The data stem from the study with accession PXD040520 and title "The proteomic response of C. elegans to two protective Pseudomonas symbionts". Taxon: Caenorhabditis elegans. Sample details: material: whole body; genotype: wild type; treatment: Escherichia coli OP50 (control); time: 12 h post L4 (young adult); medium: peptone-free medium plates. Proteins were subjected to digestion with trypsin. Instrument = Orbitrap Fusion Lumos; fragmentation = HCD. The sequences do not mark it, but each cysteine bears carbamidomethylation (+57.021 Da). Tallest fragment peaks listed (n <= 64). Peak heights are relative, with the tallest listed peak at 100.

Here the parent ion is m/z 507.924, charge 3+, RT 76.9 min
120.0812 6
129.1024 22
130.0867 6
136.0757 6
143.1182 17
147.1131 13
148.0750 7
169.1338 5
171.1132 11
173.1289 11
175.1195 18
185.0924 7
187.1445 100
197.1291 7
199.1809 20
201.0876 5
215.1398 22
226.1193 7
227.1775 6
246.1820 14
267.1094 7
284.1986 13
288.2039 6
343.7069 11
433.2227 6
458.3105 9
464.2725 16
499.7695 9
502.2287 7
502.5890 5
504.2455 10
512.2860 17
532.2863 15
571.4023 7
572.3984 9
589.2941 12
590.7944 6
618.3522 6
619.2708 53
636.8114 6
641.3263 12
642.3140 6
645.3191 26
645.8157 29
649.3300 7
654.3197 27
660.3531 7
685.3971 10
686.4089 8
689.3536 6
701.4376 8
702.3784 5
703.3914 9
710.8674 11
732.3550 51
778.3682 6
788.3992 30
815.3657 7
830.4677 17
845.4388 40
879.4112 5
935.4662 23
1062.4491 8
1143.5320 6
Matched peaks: y1 +K (147.1131); y2 +V (246.1820); y4 +HE (512.2860); y5 +E (641.3263); y6 +F (788.3992); y7 +F (935.4662); y8++ +K (532.2863); y10++ +ED (654.3197); y11++ +L (710.8674); b2 +TL (215.1398); y1-H2O (129.1024); y1-NH3 (130.0867); y10-H2O++ (645.3191); y10-NH3++ (645.8157); b2-H2O (197.1291); a2 (187.1445); F immonium (120.0812)
Possible peptides: {"TLEDKFFEHEVK": 0.99}
Elemental formula: C70H104N16O22 | Theoretical neutral mass: 1520.7511 Da | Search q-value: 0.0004 | Protein match: V-type proton ATPase subunit (vha-16, Q95YD5)